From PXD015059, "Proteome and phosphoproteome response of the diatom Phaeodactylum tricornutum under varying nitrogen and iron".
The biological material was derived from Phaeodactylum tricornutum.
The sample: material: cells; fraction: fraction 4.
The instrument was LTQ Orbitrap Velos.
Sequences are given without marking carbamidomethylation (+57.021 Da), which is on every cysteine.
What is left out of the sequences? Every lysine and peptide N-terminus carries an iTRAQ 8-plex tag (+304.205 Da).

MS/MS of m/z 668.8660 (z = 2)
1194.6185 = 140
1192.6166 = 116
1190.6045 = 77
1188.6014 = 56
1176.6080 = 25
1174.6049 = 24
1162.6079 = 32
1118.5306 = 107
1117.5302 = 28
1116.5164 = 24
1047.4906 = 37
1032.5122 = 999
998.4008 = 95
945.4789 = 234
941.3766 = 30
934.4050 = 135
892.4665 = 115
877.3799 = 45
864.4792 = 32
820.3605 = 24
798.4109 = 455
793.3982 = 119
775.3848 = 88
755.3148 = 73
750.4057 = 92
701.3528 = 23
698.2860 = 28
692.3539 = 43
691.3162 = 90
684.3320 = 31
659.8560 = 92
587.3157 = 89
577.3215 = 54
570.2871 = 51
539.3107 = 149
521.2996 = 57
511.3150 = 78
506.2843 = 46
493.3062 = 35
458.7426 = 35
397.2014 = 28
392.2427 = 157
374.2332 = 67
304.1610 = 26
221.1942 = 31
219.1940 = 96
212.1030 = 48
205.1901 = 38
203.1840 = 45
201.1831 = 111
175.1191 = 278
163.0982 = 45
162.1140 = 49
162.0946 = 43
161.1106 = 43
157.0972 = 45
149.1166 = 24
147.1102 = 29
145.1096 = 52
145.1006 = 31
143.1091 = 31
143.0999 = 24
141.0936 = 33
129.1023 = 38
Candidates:
  SFPNPSVER [firm]
Modified residues: only the fixed ones | Elemental formula: C52[13C]7H93N16[15N]O18 | Observed mass: 1335.717 Da
Labelled peaks: 175.1191 (y1) | 304.1610 (y2) | 587.3157 (y5) | 701.3528 (y6) | 798.4109 (y7) | 945.4789 (y8) | 392.2427 (b1) | 539.3107 (b2) | 750.4057 (b4) | 1162.6079 (b8) | 570.2871 (y5-NH3) | 684.3320 (y6-NH3) | 521.2996 (b2-H2O) | 511.3150 (a2) | 659.8560 (precursor-H2O^2)